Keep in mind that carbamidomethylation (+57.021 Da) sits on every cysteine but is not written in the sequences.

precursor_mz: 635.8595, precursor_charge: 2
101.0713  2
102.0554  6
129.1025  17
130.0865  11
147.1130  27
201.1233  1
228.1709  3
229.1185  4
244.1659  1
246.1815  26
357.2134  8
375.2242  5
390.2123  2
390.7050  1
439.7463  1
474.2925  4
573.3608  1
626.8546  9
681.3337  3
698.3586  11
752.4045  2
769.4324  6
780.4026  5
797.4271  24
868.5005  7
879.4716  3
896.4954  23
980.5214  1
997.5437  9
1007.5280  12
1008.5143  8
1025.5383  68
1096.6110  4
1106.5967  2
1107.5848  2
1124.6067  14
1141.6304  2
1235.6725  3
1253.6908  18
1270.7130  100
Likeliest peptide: QGIRNEVVEVK, secure, 99%
Formula: C54H95N17O18 | Explained intensity: 94% | Bonds covered: 5 of 10 | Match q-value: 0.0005 | Measured neutral mass: 1269.704 Da | Order not fixed by the main ion series: Q1-E6
Peak labels: p+ at 1270.7130; b9+ at 1025.5383; y1+ at 147.1130; y2+ at 246.1815; b7+ at 797.4271; b8+ at 896.4954; y1-H2O+ at 129.1025; b10+ at 1124.6067; b9-H2O+ at 1007.5280; b6+ at 698.3586; y1-NH3+ at 130.0865; a9+ at 997.5437; p-H2O++ at 626.8546; b9-NH3+ at 1008.5143; y3-H2O+ at 357.2134; a8+ at 868.5005; E immonium at 102.0554; a7+ at 769.4324; y3+ at 375.2242; b7-NH3+ at 780.4026; a10+ at 1096.6110; internal EV at 229.1185; y4+ at 474.2925; b8-NH3+ at 879.4716; y2-H2O+ at 228.1709; b6-NH3+ at 681.3337; b7-H2O++ at 390.2123; b10-H2O+ at 1106.5967; b10-NH3+ at 1107.5848; a1+ at 101.0713; b8-H2O++ at 439.7463; internal EV-CO at 201.1233; b7-NH3++ at 390.7050; y5+ at 573.3608

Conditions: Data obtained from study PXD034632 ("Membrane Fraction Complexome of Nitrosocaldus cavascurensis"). Biological source: Candidatus Nitrosocaldus cavascurensis. Membranes isolated by ultracentrifugation, solubilized with DDM, separated on 3-12% blue-native PAGE; bands excised, reduced, alkylated, trypsin digested, StageTip desalted; nanoLC (UltiMate 3000) Q Exactive HF-X, HCD, label-free. Conditions of this sample: material: cell membrane fraction; medium: freshwater medium with 1 mM ammonium chloride and 1 mM pyruvate; setting: bioreactor batch culture at 68 °C, pH 7.0; extract: n-dodecyl-beta-D-maltoside solubilized membrane proteins, blue-native PAGE gel bands. Enzymatic digestion was performed using trypsin. Peaks come from MaxQuant's processed lists, in which most multiply charged fragments are given as 1+.